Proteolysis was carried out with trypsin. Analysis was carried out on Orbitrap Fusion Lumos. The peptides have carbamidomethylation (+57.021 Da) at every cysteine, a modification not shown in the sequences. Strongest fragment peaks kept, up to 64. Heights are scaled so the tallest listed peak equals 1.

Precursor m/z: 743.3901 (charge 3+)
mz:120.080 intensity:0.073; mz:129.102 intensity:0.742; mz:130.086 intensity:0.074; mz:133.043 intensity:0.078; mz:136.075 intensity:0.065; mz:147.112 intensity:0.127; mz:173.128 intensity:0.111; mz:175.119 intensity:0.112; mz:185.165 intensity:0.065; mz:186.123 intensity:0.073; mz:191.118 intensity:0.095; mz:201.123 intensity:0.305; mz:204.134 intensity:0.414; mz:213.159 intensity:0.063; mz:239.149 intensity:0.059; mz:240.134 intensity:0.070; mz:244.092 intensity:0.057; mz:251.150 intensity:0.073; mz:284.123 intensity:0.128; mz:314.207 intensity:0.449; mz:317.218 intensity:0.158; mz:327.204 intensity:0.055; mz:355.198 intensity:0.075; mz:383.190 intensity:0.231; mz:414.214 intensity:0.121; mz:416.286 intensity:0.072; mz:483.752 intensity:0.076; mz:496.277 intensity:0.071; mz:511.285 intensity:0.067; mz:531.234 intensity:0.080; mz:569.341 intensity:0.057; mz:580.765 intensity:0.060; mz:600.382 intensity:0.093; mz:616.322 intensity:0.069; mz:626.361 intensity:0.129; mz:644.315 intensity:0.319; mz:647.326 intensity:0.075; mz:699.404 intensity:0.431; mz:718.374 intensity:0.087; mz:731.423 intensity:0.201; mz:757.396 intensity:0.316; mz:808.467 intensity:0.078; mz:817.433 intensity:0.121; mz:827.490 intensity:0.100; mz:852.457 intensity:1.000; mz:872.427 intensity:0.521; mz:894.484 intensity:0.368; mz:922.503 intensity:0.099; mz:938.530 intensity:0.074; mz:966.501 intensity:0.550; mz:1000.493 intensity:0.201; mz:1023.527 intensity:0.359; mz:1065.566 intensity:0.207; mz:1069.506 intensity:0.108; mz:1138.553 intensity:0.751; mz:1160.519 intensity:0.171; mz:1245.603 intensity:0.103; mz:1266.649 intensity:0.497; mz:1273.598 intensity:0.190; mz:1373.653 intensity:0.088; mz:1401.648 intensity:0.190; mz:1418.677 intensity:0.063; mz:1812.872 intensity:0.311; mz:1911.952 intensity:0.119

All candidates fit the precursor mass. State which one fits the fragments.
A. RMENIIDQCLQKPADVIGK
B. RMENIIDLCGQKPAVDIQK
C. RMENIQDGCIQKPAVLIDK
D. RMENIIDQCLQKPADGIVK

(A)

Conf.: 99%
Matched peaks:
129.10 y1-H2O
130.09 y1-NH3
133.04 immonium C(cam)
147.11 y1
186.12 y2-H2O
204.13 y2
284.12 int PAD
317.22 y3
383.19 int PADV
416.29 y4
496.28 int PADVI
531.23 b4
580.77 b9++
616.32 a5
644.32 b5
699.40 y7
757.40 b6
827.49 y8
872.43 b7
938.53 y9-NH3
1000.49 b8
1160.52 b9
1245.60 a10
1273.60 b10
1401.65 b11
1812.87 b15
1911.95 b16